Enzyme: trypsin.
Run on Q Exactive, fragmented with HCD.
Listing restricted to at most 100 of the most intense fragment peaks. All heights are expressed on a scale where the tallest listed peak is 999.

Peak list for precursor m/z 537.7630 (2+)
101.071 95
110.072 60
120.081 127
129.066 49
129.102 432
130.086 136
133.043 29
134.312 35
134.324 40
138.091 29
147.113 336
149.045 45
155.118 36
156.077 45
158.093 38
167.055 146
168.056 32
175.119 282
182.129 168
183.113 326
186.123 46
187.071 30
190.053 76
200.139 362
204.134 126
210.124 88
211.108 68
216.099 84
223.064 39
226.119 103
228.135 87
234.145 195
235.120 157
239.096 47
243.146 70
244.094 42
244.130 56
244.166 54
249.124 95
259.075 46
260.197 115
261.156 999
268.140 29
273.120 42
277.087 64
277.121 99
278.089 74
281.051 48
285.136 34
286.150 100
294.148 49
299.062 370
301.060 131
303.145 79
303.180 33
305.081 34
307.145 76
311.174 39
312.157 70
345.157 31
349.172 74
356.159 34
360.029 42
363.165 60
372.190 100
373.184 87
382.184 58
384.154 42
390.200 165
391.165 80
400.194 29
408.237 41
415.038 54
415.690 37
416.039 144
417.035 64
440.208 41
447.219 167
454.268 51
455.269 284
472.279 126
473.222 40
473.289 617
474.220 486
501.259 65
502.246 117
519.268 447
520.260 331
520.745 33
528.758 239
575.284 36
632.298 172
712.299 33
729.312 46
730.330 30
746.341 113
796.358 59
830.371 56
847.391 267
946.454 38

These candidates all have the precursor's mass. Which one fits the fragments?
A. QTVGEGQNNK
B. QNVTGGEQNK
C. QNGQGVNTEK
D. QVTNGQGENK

Answer: D
Compare the matched b and y ions: 4 for A, 5 for B, 2 for C and 10 for D.

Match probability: 0.99
Identified fragments: a1 at 101.071, y1-H2O at 129.102, y1-NH3 at 130.086, y1 at 147.113, a2 at 200.139, b2-H2O at 210.124, b2-NH3 at 211.108, b2 at 228.135, y2-H2O at 243.146, y2-NH3 at 244.130, y2 at 261.156, int. TNG at 273.120, b3-H2O at 311.174, b3-NH3 at 312.157, y3-H2O at 372.190, y3 at 390.200, y8-NH3++ at 415.690, y4 at 447.219, p-H2O++ at 528.758, y5 at 575.284, y6 at 632.298, y7-NH3 at 729.312, y7 at 746.341, b8-H2O at 796.358, y8-NH3 at 830.371, y8 at 847.391, y9 at 946.454